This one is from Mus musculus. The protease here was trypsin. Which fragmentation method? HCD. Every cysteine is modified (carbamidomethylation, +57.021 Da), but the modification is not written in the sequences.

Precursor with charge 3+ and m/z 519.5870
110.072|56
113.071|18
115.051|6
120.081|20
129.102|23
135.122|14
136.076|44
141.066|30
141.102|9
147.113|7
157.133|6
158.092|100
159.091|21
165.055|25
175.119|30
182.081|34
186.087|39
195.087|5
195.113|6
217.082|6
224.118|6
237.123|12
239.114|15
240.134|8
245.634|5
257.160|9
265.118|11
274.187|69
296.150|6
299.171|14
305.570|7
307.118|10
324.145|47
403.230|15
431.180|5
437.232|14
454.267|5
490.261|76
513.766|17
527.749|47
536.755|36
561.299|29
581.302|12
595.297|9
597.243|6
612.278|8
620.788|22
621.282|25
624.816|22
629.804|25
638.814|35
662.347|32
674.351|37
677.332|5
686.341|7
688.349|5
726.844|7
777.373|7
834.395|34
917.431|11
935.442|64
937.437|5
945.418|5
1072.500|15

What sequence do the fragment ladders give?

For the precursor at m/z 519.5870 in charge state 3+, the neutral mass is 1555.739 Da.

Starting from water plus a proton (19.018), the y series reads from the C-terminus:
y1 175.119: +156.101 = R
y2 274.187: +99.068 = V
y3 403.230: +129.043 = tentatively E
y4 490.261: +87.031 = S
y5 561.299: +71.038 = A
y6 662.347: +101.048 = T
y7 777.373: +115.026 = D
y8 834.395: +57.022 = G
y9 935.442: +101.047 = T
y10 1072.500: +137.058 = H
Between the last y ion and the whole peptide (MH+): 484.25 = an unassigned stretch

Beginning at a proton (1.007), read the b ions from the N-terminus:
b2 186.087: +185.080 = a mass that would fit A + N, or G + Q
b3 299.171: +113.084 = L/I

Given the precursor mass, the b ion at 299.171 and the y ion at 1072.500 break bonds that are 186.08 apart: W

That gives (185.080 Da)LWHTGDTAS(129.043 Da)VR; these steps do not settle the rest. Mass does not tell L from I, so L stands for either.

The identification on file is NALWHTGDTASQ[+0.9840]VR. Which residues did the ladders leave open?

Gap 185.080 -> NA (185.080)
Gap 129.043 -> Q[+0.9840] (129.043)
Calculated mass 1555.738 Da; observed 1555.739 Da.

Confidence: 99%
Assignments: a2 158.092; y4 490.261; y2 274.187; y9 935.442; imm(H) 110.072; y10-H2O²⁺ 527.749; int(WH) 324.145; b2 186.087; y10²⁺ 536.755; y8 834.395; y6 662.347; y1 175.119; y5 561.299; y11-NH3²⁺ 621.282; y11-H2O²⁺ 620.788; imm(W) 159.091; y10 1072.500; int(HT) 239.114; y3 403.230; b3 299.171; int(LWH) 437.232; y4-NH3²⁺ 237.123; y9-H2O 917.431; y2-NH3 257.160; y12²⁺ 686.341; y7 777.373; int(DT) 217.082; int(WH-CO) 296.150; y4²⁺ 245.634; y12-H2O²⁺ 677.332